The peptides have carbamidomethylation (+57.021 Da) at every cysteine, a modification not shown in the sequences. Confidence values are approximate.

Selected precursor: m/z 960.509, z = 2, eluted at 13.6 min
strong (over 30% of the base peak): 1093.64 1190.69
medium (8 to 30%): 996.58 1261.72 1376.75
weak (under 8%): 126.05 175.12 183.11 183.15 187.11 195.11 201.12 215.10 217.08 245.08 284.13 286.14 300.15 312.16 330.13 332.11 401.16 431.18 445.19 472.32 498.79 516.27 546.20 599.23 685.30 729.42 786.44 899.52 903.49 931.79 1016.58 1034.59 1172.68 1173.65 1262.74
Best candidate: LSEDVDAPPPLGGAELALR (confident)
Calculated mass: 1919.0000 Da; Share of listed intensity explained: 88%; Bonds covered: 11 of 18; Observed mass: 1919.003 Da; Stretches of unproven order: L1-S2, E3-D4, P10-L11, G13-E15, L16-L18
Ions assigned: [(175.12, "y1"), (472.32, "y4"), (729.42, "y7"), (786.44, "y8"), (996.58, "y10"), (498.79, "y10^2"), (1093.64, "y11"), (1190.69, "y12"), (1261.72, "y13"), (1376.75, "y14"), (201.12, "b2"), (445.19, "b4"), (1172.68, "y12-18"), (1173.65, "y12-17"), (183.11, "b2-18"), (312.16, "b3-18"), (187.11, "int DV-28"), (195.11, "int PP"), (215.10, "int DV"), (217.08, "int SE"), (245.08, "int ED"), (286.14, "int VDA"), (330.13, "int DVD"), (332.11, "int SED")]

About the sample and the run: The protein sample was treated with trypsin for digestion. Note that the instrument was Orbitrap Fusion Lumos.